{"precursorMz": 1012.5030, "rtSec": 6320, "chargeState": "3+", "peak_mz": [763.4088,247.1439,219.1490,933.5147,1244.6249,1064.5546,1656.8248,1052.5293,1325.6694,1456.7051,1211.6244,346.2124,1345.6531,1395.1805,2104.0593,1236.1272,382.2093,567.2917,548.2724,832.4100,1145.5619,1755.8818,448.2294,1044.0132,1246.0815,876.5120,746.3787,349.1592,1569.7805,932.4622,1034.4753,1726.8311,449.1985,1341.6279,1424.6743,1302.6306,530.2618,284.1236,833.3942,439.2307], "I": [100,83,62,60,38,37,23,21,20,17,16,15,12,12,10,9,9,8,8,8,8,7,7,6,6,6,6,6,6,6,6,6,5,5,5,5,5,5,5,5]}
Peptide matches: {"VFVSDPTWPNHVSIMNFMGLPVQTYR": 0.99}
Modifications: none
Chemical formula: C140H207N35O37S2
Bond coverage: 16 of 25
From protein: Aromatic-amino-acid aminotransferase (tyrB, P95468)
Protein positions: 120-145
Species: Paracoccus denitrificans
Precursor neutral mass: 3034.487 Da
Residues whose order the peaks leave open: V1-F2, S4-D5, P6-T7, P9-H11, G19-L20, P21-V22, T24-R26
What each peak is:
219.1490	a_2
247.1439	b_2
346.2124	b_3
349.1592	internal-PNH
382.2093	y_6^2
439.2307	y_3
448.2294	internal-PNHV
530.2618	b_5-18
548.2724	b_5
567.2917	y_4
746.3787	b_7
763.4088	y_6
932.4622	b_8
933.5147	y_8
1044.0132	y_18-17^2
1052.5293	y_18^2
1064.5546	y_9
1145.5619	y_19^2
1211.6244	y_10
1244.6249	y_21^2
1325.6694	y_11
1345.6531	y_23^2
1395.1805	y_24^2
1456.7051	y_12
1569.7805	y_13
1656.8248	y_14
1755.8818	y_15
2104.0593	y_18

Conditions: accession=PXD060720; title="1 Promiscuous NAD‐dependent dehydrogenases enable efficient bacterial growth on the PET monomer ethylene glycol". The sample under study is from Paracoccus denitrificans SD1. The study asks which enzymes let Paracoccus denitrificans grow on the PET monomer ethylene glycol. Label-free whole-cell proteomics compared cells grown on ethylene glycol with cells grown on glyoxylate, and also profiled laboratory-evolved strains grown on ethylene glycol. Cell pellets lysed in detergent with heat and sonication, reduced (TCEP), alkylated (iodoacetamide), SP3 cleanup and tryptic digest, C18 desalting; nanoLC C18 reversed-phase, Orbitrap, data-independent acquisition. Sample conditions: material: cells. Peptides were generated by digestion with trypsin. Instrument: Orbitrap Exploris 480; fragmentation: HCD.